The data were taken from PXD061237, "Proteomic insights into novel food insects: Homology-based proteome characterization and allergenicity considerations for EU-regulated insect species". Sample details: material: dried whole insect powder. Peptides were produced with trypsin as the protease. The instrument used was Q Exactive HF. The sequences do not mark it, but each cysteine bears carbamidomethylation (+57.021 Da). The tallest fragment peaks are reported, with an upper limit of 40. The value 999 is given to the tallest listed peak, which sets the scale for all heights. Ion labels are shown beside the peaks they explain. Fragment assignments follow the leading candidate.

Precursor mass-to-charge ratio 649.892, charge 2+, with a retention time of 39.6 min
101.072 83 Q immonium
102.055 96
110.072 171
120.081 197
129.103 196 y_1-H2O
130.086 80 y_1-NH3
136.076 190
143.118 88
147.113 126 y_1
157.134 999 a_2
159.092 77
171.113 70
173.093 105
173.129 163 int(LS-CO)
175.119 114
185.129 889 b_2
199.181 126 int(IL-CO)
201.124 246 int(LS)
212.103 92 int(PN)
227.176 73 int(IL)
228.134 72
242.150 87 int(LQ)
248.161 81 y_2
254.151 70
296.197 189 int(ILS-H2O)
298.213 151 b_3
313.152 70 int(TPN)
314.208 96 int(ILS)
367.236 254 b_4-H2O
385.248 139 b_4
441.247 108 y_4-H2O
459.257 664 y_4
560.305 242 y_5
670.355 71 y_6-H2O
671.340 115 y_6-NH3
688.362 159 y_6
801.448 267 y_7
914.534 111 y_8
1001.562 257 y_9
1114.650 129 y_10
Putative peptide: AILSLLQTPNTK, 99%
Modified residues: none | Formula: C58H103N15O18 | Theoretical neutral mass: 1297.7606 Da | Cleavages seen: 9 of 11 | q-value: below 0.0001 | Source protein: Apolipophorins (Q9U943) | Order not shown by the fragments: A1-I2, P9-N10